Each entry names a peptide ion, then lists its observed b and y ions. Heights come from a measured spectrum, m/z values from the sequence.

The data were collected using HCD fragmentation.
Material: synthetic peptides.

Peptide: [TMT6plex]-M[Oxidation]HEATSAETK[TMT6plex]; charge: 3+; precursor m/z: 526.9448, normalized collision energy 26
> 322.157 46 b3^2,
> 357.676 92 b4^2,
> 376.276 44 y1,
> 408.200 64 b5^2,
> 451.716 51 b6^2,
> 477.323 90 y2,
> 487.234 28 b7^2,
> 551.755 59 b8^2,
> 606.366 100 y3,
> 677.403 38 y4,
> 714.344 10 b4,
> 764.435 41 y5,
> 865.483 18 y6

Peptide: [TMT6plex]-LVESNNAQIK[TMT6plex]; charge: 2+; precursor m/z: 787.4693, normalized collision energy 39
> 343.254 100 b1,
> 376.276 83 y1,
> 442.323 54 b2,
> 489.360 41 y2,
> 571.365 49 b3,
> 617.418 26 y3,
> 658.397 18 b4,
> 688.456 22 y4,
> 772.440 21 b5,
> 802.498 15 y5,
> 886.483 28 b6,
> 916.541 13 y6,
> 957.520 28 b7,
> 1003.573 21 y7,
> 1085.579 36 b8,
> 1132.616 25 y8,
> 1198.663 13 b9,
> 1231.684 21 y9

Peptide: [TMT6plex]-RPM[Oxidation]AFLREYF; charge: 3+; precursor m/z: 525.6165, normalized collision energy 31
> 166.086 100 y1,
> 193.639 19 b1^2,
> 329.150 23 y2,
> 386.271 16 b1,
> 424.736 23 b5^2,
> 727.377 88 y5,
> 874.446 82 y6,
> 945.483 57 y7

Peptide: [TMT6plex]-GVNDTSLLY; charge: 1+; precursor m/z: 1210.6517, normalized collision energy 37
> 287.192 23 b1,
> 386.260 18 b2,
> 500.303 16 b3,
> 615.330 100 b4,
> 716.378 34 b5,
> 803.410 67 b6,
> 916.494 22 b7,
> 1029.578 9 b8

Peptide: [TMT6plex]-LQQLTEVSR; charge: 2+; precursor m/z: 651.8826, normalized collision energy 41
> 175.119 95 y1,
> 262.151 24 y2,
> 343.254 65 b1,
> 361.219 53 y3,
> 471.313 82 b2,
> 490.262 13 y4,
> 591.310 19 y5,
> 599.371 100 b3,
> 704.394 17 y6,
> 712.456 42 b4,
> 813.503 35 b5,
> 832.452 18 y7,
> 942.546 49 b6,
> 960.511 31 y8,
> 1041.614 8 b7

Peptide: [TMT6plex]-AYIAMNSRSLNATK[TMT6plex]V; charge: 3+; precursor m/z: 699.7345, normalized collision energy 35
> 301.207 100 b1,
> 464.271 97 b2,
> 475.344 52 y2,
> 568.808 39 b8^2,
> 576.392 68 y3,
> 577.355 84 b3,
> 647.429 58 y4,
> 648.392 90 b4,
> 725.406 16 y11^2,
> 725.887 45 b11^2,
> 760.924 32 y12^2,
> 779.432 42 b5,
> 811.930 16 b13^2,
> 817.466 29 y13^2,
> 874.556 19 y6,
> 893.475 19 b6,
> 898.998 48 y14^2,
> 980.507 26 b7